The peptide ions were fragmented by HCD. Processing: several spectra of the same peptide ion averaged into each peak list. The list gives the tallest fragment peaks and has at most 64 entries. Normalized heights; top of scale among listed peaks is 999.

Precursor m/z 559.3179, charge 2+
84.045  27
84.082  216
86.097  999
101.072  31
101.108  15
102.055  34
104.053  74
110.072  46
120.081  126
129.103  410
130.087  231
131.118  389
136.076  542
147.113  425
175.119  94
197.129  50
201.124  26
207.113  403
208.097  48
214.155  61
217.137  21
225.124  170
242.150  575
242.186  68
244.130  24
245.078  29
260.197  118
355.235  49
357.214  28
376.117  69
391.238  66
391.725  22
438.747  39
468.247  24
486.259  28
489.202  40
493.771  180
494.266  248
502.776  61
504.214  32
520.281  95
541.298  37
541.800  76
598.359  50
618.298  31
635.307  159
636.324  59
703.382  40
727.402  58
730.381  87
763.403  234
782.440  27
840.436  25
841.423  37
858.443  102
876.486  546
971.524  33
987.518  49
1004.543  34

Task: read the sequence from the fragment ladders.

The precursor appears at m/z 559.3179 with charge 2+; its neutral mass is 1116.621 Da.

y ladder (C-terminus first), start = water + proton (19.018):
y1 147.113: +128.095 = K
y2 260.197: +113.084 = L/I
y3 391.238: +131.041 = M
y4 520.281: +129.043 = E
y5 635.307: +115.026 = D
y6 763.403: +128.096 = K
y7 876.486: +113.083 = L/I
y8 1004.543: +128.057 = Q
From the last y ion to the whole peptide (MH+): 113.09 = L/I

We read the b series from the N-terminus, starting from a proton (1.007):
b2 242.150: +241.143 = a gap that fits L/I + Q (order open)
b3 355.235: +113.085 = L/I
b5 598.359: +243.124 = a gap that fits D + K, or R + S (order open)
b6 727.402: +129.043 = E
b7 858.443: +131.041 = M
b8 971.524: +113.081 = L/I
Gap from the last b ion to MH+ - H2O: 128.09 = K

The assignment is LQLKDEMLK, and calculation gives its mass as 1116.621 Da. Note that the steps do not separate L from I.

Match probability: 99%
Peak assignments: 84.045 (imm E-H2O); 84.082 (imm K-NH3); 86.097 (imm L/I); 101.072 (imm Q); 101.108 (imm K); 102.055 (imm E); 104.053 (imm M); 129.103 (y1-H2O); 130.087 (y1-NH3); 147.113 (y1); 214.155 (a2); 225.124 (b2-NH3); 242.150 (b2); 242.186 (y2-H2O); 244.130 (internal-KD); 245.078 (internal-DE); 260.197 (y2); 355.235 (b3); 357.214 (internal-LKD); 376.117 (internal-DEM); 391.238 (y3); 438.747 (y7²⁺); 486.259 (internal-LKDE); 489.202 (internal-DEML); 493.771 (y8-H2O²⁺); 494.266 (y8-NH3²⁺); 502.776 (y8²⁺); 504.214 (internal-KDEM); 520.281 (y4); 598.359 (b5); 635.307 (y5); 727.402 (b6); 763.403 (y6); 840.436 (b7-H2O); 858.443 (b7); 876.486 (y7); 971.524 (b8); 987.518 (y8-NH3); 1004.543 (y8)